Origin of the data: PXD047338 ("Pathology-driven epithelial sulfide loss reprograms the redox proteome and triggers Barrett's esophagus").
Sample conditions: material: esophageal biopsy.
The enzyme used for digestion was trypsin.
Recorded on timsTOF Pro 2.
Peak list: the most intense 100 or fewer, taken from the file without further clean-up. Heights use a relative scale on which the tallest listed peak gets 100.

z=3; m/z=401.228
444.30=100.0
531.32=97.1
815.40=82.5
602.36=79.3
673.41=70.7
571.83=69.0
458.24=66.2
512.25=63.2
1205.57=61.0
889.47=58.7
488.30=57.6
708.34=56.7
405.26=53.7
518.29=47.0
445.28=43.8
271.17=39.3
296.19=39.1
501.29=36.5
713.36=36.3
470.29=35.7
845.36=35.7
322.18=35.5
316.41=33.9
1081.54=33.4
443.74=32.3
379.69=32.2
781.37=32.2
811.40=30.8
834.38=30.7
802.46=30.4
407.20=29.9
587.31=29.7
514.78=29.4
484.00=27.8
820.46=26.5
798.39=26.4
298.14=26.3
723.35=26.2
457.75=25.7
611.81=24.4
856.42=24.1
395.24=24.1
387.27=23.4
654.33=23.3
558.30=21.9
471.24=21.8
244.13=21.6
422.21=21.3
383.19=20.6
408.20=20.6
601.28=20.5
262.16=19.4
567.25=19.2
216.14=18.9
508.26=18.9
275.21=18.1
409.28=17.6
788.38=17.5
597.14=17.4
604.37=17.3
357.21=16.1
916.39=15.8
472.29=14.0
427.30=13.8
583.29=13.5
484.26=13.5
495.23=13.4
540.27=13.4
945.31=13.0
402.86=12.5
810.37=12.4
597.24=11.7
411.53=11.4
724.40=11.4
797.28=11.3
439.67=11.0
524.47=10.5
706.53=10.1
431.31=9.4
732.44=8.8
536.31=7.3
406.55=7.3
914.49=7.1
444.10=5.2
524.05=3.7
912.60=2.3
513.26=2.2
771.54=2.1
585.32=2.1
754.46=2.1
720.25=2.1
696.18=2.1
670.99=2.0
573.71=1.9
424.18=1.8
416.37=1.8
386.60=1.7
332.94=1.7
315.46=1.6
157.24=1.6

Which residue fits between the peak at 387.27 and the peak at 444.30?
For a gap of 57.03, the match is glycine (G), with residue mass 57.02.

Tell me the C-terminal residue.
Arginine, written R.

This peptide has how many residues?
The peptide is 11 residues long.

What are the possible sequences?
RRSEAASGVLR, very strong

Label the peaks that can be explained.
[(244.13, "int. SGV"), (271.17, "y2-17"), (296.19, "b2-17"), (357.21, "int. SGVL"), (379.69, "b7^2"), (387.27, "y3"), (444.30, "y4"), (457.75, "b9^2"), (512.25, "b4-17"), (513.26, "b4-17 iso1"), (514.78, "y10-17^2"), (531.32, "y5"), (583.29, "b5-17"), (602.36, "y6"), (654.33, "b6-17"), (673.41, "y7"), (798.39, "b8-17"), (815.40, "b8"), (889.47, "y9"), (914.49, "b9")]

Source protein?
Zinc finger protein 185 (ZNF185, O15231), residues 176 to 186.

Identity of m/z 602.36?
m/z 602.36 corresponds to y6, i.e. the last 6 residues (ASGVLR), charge 1+.